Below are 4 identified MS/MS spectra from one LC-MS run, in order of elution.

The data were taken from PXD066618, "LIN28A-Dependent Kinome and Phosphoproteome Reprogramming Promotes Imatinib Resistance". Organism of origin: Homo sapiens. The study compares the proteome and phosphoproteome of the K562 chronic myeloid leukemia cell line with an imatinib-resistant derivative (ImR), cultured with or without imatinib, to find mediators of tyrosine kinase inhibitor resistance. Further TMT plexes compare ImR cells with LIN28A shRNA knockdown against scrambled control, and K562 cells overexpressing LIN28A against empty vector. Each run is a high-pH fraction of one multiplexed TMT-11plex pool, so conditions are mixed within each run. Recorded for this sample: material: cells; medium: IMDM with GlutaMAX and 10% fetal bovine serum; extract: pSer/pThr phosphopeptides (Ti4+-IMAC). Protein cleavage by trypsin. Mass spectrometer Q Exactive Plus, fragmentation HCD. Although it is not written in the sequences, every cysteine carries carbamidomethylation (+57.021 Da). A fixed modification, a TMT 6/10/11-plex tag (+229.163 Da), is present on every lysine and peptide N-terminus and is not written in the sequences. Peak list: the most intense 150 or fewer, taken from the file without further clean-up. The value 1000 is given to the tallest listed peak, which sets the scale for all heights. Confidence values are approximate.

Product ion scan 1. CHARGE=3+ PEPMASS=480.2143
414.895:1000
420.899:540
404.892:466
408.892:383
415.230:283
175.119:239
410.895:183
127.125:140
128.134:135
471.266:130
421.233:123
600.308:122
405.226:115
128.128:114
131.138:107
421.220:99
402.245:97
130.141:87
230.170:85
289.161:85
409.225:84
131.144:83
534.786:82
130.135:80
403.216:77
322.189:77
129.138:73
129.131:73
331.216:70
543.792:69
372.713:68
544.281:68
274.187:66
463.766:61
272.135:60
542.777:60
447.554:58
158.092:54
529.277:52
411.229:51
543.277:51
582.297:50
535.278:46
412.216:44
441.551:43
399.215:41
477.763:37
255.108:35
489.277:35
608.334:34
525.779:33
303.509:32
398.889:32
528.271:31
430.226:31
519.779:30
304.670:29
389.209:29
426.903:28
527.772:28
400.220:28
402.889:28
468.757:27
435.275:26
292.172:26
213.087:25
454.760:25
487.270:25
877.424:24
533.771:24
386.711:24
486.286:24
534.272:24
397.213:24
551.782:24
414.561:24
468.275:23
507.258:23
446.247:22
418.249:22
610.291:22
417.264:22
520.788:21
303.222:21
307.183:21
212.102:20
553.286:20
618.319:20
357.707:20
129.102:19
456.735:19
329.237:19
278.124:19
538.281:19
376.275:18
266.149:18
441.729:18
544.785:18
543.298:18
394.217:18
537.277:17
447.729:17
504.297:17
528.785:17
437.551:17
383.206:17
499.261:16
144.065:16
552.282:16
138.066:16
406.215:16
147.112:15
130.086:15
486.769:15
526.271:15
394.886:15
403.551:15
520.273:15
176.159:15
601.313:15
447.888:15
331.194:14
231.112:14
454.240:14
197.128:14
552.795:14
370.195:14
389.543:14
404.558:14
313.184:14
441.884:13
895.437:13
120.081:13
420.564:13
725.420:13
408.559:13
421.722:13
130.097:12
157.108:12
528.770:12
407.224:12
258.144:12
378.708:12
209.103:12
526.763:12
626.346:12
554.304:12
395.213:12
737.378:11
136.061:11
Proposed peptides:
1) TSS[+79.9663]RES[+79.9663]LNR (0.85)
2) TS[+79.9663]SRES[+79.9663]LNR (0.10)
These differ only in where the modification sits.
Mass error: -0.5 ppm
Bonds covered: 5 of 8
Protein: Golgin subfamily A member 4 (GOLGA4, Q13439)
Taxon: Homo sapiens
Fragment assignments (best match):
175.119,y1 +R
289.161,y2 +N
402.245,y3 +L
331.216,b1 +T
418.249,b2 +S
157.108,y1-H2O
158.092,y1-NH3
272.135,y2-NH3
471.266,y4-H3PO4
600.308,y5-H3PO4
378.708,y6-H3PO4^2
487.270,b3-H3PO4
322.189,b4-H3PO4^2
386.711,b5-H3PO4^2
303.222,a1
447.554,parent-H3PO4^3
230.170,cleaved tag
127.125,reporter
128.128,reporter
128.134,reporter
129.131,reporter
129.138,reporter
130.135,reporter
130.141,reporter
131.138,reporter
131.144,reporter
447.888,parent-H3PO4^3 M+1
601.313,y5-H3PO4 M+1

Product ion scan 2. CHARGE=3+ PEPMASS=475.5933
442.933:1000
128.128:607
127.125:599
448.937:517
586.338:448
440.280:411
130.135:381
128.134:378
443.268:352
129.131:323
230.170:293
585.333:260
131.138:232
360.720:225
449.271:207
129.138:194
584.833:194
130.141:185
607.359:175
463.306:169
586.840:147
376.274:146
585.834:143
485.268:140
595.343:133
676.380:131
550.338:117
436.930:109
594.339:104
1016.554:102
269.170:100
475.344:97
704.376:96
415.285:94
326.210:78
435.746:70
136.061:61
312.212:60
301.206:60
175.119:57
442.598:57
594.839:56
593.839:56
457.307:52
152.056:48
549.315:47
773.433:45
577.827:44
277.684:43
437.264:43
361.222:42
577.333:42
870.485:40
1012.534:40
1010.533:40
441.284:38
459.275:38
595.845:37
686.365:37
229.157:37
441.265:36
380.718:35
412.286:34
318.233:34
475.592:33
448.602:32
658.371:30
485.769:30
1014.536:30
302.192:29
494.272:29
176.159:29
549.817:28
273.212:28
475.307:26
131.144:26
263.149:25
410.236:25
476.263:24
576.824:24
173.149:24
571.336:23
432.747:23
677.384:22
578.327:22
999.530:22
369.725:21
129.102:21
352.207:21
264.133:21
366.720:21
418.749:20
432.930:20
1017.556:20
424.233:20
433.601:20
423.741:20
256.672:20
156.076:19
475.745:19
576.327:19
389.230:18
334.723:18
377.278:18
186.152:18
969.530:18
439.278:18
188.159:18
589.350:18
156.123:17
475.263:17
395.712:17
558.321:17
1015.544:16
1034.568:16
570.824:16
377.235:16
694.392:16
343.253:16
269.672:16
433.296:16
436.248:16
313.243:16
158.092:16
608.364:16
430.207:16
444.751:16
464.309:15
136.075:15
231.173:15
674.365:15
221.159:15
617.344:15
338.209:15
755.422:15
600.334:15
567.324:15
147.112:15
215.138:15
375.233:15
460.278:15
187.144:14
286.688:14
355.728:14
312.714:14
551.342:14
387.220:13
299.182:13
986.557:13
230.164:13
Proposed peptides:
1) ARPPS[+79.9663]GSSK (0.99)
Mass error: -0.7 ppm
Bonds covered: 8 of 8
Protein: Zinc finger CCCH-type antiviral protein 1 (ZC3HAV1, Q7Z2W4)
Taxon: Homo sapiens
Fragment assignments:
376.274,y1 +K
463.306,y2 +S
550.338,y3 +S
607.359,y4 +G
301.206,b1 +A
457.307,b2 +R
229.157,b2^2
277.684,b3^2 +P
326.210,b4^2 +P
589.350,y4-H2O
676.380,y5-H3PO4
773.433,y6-H3PO4
387.220,y6-H3PO4^2
870.485,y7-H3PO4
435.746,y7-H3PO4^2
440.280,b2-NH3
269.170,b3-NH3^2
360.720,b5-H3PO4^2
389.230,b6-H3PO4^2
432.747,b7-H3PO4^2
273.212,a1
442.933,parent-H3PO4^3
475.592,parent^3
230.170,cleaved tag
127.125,reporter
128.128,reporter
128.134,reporter
129.131,reporter
129.138,reporter
130.135,reporter
130.141,reporter
131.138,reporter
131.144,reporter
231.173,cleaved tag M+1
269.672,b3-NH3^2 M+1
361.222,b5-H3PO4^2 M+1
377.278,y1 M+1
436.248,y7-H3PO4^2 M+1
441.284,b2-NH3 M+1
443.268,parent-H3PO4^3 M+1
464.309,y2 M+1
551.342,y3 M+1
608.364,y4 M+1
677.384,y5-H3PO4 M+1

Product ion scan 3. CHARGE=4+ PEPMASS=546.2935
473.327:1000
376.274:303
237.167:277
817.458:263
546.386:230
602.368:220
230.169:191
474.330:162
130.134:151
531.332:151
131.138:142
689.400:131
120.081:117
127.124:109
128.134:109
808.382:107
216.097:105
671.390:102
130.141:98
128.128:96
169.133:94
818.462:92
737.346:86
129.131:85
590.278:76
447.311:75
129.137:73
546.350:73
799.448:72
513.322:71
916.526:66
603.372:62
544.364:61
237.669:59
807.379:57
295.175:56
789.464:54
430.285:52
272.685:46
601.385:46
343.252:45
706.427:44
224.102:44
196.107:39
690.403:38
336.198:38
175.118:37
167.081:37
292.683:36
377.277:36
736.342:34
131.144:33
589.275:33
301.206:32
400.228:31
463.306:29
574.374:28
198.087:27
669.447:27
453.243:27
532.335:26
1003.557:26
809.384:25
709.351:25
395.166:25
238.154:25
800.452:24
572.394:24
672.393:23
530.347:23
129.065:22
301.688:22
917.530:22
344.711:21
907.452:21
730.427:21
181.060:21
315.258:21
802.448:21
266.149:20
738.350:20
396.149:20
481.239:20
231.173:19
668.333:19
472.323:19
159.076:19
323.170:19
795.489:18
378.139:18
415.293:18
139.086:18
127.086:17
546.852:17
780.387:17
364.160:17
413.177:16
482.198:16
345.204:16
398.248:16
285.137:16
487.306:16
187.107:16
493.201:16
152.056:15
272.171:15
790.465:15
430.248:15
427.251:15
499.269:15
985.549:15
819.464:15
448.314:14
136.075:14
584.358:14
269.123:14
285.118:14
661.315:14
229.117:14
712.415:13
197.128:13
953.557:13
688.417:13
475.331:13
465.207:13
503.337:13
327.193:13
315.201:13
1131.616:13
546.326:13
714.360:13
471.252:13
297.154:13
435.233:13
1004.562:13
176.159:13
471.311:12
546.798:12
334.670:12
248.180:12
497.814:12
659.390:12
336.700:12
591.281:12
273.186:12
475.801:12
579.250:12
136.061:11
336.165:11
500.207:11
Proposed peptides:
1) ISTASQVSQGTGS[+79.9663]PVPK (0.98)
Mass error: +0.0 ppm
Bonds covered: 13 of 16
Protein: YEATS domain-containing protein 2 (YEATS2, Q9ULM3)
Taxon: Homo sapiens
Fragment assignments:
376.274,y1 +K
473.327,y2 +P
237.167,y2^2
572.394,y3 +V
669.447,y4 +P
343.252,b1 +I
430.285,b2 +S
531.332,b3 +T
602.368,b4 +A
689.400,b5 +S
817.458,b6 +Q
916.526,b7 +V
1003.557,b8 +S
1131.616,b9 +Q
795.489,y6-H3PO4
398.248,y6-H3PO4^2
953.557,y8-H3PO4
513.322,b3-H2O
584.358,b4-H2O
671.390,b5-H2O
799.448,b6-H2O
985.549,b8-H2O
315.258,a1
503.337,a3
574.374,a4
789.464,a6
159.076,AS internal
169.133,PV-CO internal
187.107,VS internal
197.128,PV internal
198.087,SQ-H2O internal
216.097,SQ internal
230.169,cleaved tag
127.124,reporter
128.128,reporter
128.134,reporter
129.131,reporter
129.137,reporter
130.134,reporter
130.141,reporter
131.138,reporter
131.144,reporter
231.173,cleaved tag M+1
237.669,y2^2 M+1
377.277,y1 M+1
474.330,y2 M+1
475.331,y2 M+2
532.335,b3 M+1
603.372,b4 M+1
672.393,b5-H2O M+1
690.403,b5 M+1
790.465,a6 M+1
800.452,b6-H2O M+1
818.462,b6 M+1
819.464,b6 M+2
917.530,b7 M+1
1004.562,b8 M+1

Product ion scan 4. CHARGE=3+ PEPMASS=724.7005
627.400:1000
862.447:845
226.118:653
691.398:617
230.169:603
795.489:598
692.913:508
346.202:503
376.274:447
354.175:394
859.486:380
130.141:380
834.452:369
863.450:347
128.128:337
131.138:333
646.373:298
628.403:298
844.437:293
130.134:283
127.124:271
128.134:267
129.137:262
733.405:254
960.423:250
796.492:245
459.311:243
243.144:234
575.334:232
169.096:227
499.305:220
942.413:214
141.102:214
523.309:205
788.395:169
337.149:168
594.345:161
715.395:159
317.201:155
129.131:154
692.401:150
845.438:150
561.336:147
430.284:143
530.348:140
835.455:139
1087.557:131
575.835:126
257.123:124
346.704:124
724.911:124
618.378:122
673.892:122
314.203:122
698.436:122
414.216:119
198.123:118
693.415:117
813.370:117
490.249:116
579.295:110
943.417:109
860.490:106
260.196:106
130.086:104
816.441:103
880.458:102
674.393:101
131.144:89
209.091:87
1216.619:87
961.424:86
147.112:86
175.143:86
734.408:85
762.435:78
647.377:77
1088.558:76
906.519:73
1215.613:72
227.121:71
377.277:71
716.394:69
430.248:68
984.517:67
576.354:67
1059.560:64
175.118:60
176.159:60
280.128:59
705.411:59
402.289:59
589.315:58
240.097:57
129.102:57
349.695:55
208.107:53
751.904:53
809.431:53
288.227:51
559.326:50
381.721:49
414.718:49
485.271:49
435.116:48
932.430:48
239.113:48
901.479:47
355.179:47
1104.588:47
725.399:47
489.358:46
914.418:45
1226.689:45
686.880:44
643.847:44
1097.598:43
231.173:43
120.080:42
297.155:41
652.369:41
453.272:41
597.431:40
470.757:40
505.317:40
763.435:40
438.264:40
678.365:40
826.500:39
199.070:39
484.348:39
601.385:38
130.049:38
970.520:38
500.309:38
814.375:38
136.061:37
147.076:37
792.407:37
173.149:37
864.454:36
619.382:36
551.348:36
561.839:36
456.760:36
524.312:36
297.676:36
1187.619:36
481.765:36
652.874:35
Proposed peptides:
1) SLS[+79.9663]FSEPQQPAPAM[+15.9949]K (0.95)
Mass error: +2.6 ppm
Bonds covered: 10 of 14
Protein: Zinc finger protein 395 (ZNF395, Q9H8N7)
Taxon: Homo sapiens
Fragment assignments:
376.274,y1 +K
523.309,y2 +M[+15.9949]
594.345,y3 +A
297.676,y3^2
691.398,y4 +P
346.202,y4^2
762.435,y5 +A
381.721,y5^2
859.486,y6 +P
430.248,y6^2
788.395,y12^2
317.201,b1 +S
430.284,b2 +L
960.423,b6
459.311,y2-CH4SO
530.348,y3-CH4SO
627.400,y4-CH4SO
314.203,y4-CH4SO^2
698.436,y5-CH4SO
795.489,y6-CH4SO
970.520,y7-NH3
499.305,b3-H3PO4
646.373,b4-H3PO4
733.405,b5-H3PO4
813.370,b5-H2O
862.447,b6-H3PO4
942.413,b6-H2O
1087.557,b8-H3PO4
1215.613,b9-H3PO4
402.289,a2
932.430,a6
297.155,QPA internal
354.175,PQQ internal
120.080,F immonium
230.169,cleaved tag
127.124,reporter
128.128,reporter
128.134,reporter
129.131,reporter
129.137,reporter
130.134,reporter
130.141,reporter
131.138,reporter
131.144,reporter
231.173,cleaved tag M+1
346.704,y4^2 M+1
355.179,PQQ internal M+1
377.277,y1 M+1
500.309,b3-H3PO4 M+1
524.312,y2 M+1
628.403,y4-CH4SO M+1
647.377,b4-H3PO4 M+1
692.401,y4 M+1
734.408,b5-H3PO4 M+1
763.435,y5 M+1
796.492,y6-CH4SO M+1
814.375,b5-H2O M+1
860.490,y6 M+1
863.450,b6-H3PO4 M+1
864.454,b6-H3PO4 M+2
943.417,b6-H2O M+1
961.424,b6 M+1
1088.558,b8-H3PO4 M+1
1216.619,b9-H3PO4 M+1